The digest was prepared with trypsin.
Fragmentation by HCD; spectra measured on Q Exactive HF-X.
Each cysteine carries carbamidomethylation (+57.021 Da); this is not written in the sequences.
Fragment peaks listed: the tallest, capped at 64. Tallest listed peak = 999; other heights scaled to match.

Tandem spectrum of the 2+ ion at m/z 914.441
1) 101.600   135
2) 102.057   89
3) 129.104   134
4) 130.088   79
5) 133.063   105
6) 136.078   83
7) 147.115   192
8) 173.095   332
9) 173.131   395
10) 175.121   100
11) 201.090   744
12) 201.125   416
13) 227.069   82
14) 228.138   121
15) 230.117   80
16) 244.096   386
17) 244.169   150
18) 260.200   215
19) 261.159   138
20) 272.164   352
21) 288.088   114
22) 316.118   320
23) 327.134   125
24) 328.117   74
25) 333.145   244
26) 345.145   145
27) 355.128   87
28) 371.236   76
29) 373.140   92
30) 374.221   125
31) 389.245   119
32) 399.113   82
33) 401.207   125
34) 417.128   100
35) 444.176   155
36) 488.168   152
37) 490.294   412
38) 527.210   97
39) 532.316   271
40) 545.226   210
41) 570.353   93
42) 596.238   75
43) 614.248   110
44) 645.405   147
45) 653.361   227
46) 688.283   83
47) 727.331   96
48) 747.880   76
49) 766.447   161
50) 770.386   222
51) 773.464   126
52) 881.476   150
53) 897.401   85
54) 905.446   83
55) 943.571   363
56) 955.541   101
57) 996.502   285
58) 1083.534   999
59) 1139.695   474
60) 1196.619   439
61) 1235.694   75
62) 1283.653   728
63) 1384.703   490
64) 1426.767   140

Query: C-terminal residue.
Lysine, written K.

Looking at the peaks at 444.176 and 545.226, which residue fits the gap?
Delta = 101.050; match: threonine (T) (residue mass 101.048).

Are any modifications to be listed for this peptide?
No modification to report.

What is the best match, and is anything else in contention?
AEDQTSLSDDLYTELK
ID confidence: 99%
Could also be: -

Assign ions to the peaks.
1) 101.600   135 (?)
2) 102.057   89 (E immonium)
3) 129.104   134 (y1-H2O)
4) 130.088   79 (y1-NH3)
5) 133.063   105 (?)
6) 136.078   83 (Y immonium)
7) 147.115   192 (y1)
8) 173.095   332 (a2)
9) 173.131   395 (int SL-CO)
10) 175.121   100 (?)
11) 201.090   744 (b2)
12) 201.125   416 (int SL)
13) 227.069   82 (?)
14) 228.138   121 (?)
15) 230.117   80 (int QT)
16) 244.096   386 (int DQ)
17) 244.169   150 (?)
18) 260.200   215 (y2)
19) 261.159   138 (?)
20) 272.164   352 (?)
21) 288.088   114 (?)
22) 316.118   320 (b3)
23) 327.134   125 (int DQT-H2O)
24) 328.117   74 (?)
25) 333.145   244 (?)
26) 345.145   145 (int DQT)
27) 355.128   87 (int EDQ-H2O)
28) 371.236   76 (y3-H2O)
29) 373.140   92 (int EDQ)
30) 374.221   125 (?)
31) 389.245   119 (y3)
32) 399.113   82 (?)
33) 401.207   125 (?)
34) 417.128   100 (?)
35) 444.176   155 (b4)
36) 488.168   152 (?)
37) 490.294   412 (y4)
38) 527.210   97 (?)
39) 532.316   271 (?)
40) 545.226   210 (b5)
41) 570.353   93 (?)
42) 596.238   75 (?)
43) 614.248   110 (b6-H2O)
44) 645.405   147 (?)
45) 653.361   227 (y5)
46) 688.283   83 (?)
47) 727.331   96 (b7-H2O)
48) 747.880   76 (y13-H2O++)
49) 766.447   161 (y6)
50) 770.386   222 (?)
51) 773.464   126 (?)
52) 881.476   150 (y7)
53) 897.401   85 (?)
54) 905.446   83 (?)
55) 943.571   363 (?)
56) 955.541   101 (?)
57) 996.502   285 (y8)
58) 1083.534   999 (y9)
59) 1139.695   474 (?)
60) 1196.619   439 (y10)
61) 1235.694   75 (?)
62) 1283.653   728 (y11)
63) 1384.703   490 (y12)
64) 1426.767   140 (?)

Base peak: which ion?
For m/z 1083.534, the assignment is y9: the last 9 residues (SDDLYTELK), charge 1+.

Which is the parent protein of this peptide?
Proline--tRNA ligase (proS, A0AAW9JR97, Carnobacterium maltaromaticum), residues 482 to 497.

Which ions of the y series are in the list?
y1, y2, y3, y4, y5, y6, y7, y8, y9, y10, y11 and y12.